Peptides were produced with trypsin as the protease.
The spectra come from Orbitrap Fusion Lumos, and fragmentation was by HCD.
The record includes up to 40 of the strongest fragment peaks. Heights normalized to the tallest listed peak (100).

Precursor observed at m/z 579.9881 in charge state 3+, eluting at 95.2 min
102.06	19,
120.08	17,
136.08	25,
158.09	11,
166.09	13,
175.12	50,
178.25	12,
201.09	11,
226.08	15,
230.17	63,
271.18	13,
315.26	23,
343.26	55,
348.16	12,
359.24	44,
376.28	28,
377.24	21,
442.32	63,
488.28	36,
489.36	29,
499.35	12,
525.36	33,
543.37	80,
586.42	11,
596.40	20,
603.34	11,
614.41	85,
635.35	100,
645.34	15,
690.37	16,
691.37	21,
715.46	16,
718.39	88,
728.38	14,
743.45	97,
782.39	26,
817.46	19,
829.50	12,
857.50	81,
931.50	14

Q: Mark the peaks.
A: y1 175.12 | y3 359.24 | y4 488.28 | y5 635.35 | y6 782.39 | b1 343.26 | b2 442.32 | b3 543.37 | b4 614.41 | b5 743.45 | b6 857.50 | y1-NH3 158.09 | y2-NH3 271.18 | y6-CH4SO 718.39 | y7-CH4SO 817.46 | y8-CH4SO 931.50 | b3-H2O 525.36 | b4-H2O 596.40 | a1 315.26 | a4 586.42 | a5 715.46 | a6 829.50 | internal AE 201.09 | internal FEA 348.16 | Imm-E 102.06 | Imm-F 120.08 | whole tag 230.17

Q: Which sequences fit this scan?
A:
1. [TMT6plex]-IVTAENVM[Oxidation]FEALR, probability 0.99

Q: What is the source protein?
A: Transcriptional regulator, GntR family (Dhaf_0088, B8FY52), residues 208 to 220.

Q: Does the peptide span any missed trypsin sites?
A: Count: 0.

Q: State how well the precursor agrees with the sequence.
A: Theoretical m/z 579.9851; mass error +5.2 ppm.